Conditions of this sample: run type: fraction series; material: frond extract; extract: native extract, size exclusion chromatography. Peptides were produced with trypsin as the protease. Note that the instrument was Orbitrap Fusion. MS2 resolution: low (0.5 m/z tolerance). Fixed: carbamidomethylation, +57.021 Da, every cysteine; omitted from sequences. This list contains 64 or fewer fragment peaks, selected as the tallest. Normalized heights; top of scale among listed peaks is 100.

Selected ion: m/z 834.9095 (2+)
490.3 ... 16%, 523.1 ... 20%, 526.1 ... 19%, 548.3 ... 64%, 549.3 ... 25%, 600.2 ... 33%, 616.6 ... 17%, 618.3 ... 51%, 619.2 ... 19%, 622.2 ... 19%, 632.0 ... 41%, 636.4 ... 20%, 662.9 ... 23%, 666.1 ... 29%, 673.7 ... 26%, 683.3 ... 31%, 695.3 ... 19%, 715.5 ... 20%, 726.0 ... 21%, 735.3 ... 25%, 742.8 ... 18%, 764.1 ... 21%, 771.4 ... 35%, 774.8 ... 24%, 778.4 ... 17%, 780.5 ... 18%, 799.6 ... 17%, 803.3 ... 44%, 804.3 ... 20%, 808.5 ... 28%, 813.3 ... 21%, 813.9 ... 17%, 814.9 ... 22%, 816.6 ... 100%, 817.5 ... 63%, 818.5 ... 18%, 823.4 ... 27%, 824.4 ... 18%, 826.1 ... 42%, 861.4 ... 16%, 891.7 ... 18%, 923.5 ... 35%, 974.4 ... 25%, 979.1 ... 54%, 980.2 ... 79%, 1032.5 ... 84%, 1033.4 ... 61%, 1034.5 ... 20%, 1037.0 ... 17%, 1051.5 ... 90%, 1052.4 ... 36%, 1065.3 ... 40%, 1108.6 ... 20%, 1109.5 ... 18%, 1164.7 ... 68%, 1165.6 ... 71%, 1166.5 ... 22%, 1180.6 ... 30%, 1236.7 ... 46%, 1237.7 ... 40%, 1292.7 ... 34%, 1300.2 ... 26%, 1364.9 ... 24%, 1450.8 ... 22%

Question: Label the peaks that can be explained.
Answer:
| m/z | ion |
|---|---|
| 548.3 | y4 |
| 549.3 | y4 isotope |
| 600.2 | b6-H2O |
| 618.3 | b6 |
| 619.2 | b6 isotope |
| 695.3 | y5 |
| 726.0 | y12(2+) |
| 799.6 | y13(2+) |
| 808.5 | y6 |
| 826.1 | prec-H2O(2+) |
| 861.4 | b8 |
| 923.5 | y7 |
| 974.4 | b9 |
| 1051.5 | y8 |
| 1052.4 | y8 isotope |
| 1164.7 | y9 |
| 1292.7 | y10 |
| 1450.8 | y12 |

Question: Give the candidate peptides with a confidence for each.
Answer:
* AM[Oxidation]ASQIQDLFELMR [almost certain, 99%]

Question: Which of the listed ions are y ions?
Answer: y4, y5, y6, y7, y8, y9, y10, y12 and y13.

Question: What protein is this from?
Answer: Peptidase M16C associated domain-containing protein (KP509_22G008200, A0A8T2S2I4), residues 734 to 747 (shared; other genes: 4).